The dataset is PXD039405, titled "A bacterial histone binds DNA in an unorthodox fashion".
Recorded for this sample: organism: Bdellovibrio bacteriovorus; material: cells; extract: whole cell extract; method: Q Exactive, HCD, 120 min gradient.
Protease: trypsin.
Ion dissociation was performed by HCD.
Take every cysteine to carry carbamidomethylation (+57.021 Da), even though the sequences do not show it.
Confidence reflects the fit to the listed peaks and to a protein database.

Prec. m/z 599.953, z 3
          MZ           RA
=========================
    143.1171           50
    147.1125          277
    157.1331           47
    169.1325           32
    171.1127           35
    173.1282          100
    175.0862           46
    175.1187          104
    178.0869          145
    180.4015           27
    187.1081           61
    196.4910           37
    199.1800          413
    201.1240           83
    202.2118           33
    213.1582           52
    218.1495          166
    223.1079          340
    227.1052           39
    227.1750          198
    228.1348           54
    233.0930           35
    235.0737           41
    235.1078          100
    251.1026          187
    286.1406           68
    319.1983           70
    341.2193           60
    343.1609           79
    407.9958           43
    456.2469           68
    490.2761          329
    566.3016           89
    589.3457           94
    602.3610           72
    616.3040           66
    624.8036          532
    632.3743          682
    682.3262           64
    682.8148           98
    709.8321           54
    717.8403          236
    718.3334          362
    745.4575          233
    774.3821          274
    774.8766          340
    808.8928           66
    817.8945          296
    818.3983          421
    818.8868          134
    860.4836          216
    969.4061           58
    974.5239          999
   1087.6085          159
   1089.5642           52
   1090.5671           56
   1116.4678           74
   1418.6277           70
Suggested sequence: YSLADYRDQYGFTAK (prob. 99%)
Modifications: none; Bonds covered: 8 of 14; Protein: Aspartate carbamoyltransferase (pyrB, Q6MPJ8); Position in protein: 228-242; Species: Bdellovibrio bacteriovorus; Observed mass: 1796.837 Da
Ions assigned: y1 at 147.1125, y2-NH3 at 201.1240, y2 at 218.1495, a2 at 223.1079, b2-H2O at 233.0930, b2 at 251.1026, y3 at 319.1983, y10++ at 624.8036, y11++ at 682.3262, y12++ at 717.8403, y13++ at 774.3821, y13++ isotope at 774.8766, y14-H2O++ at 808.8928, y14++ at 817.8945, y14++ isotope at 818.3983
Likely interfering peptide: IINDLGSTVLR [z=2] - y1 at 175.1187, b2 at 227.1750, b3 at 341.2193, b4 at 456.2469, y6 at 632.3743, y7 at 745.4575, y8 at 860.4836, y9 at 974.5239, y10 at 1087.6085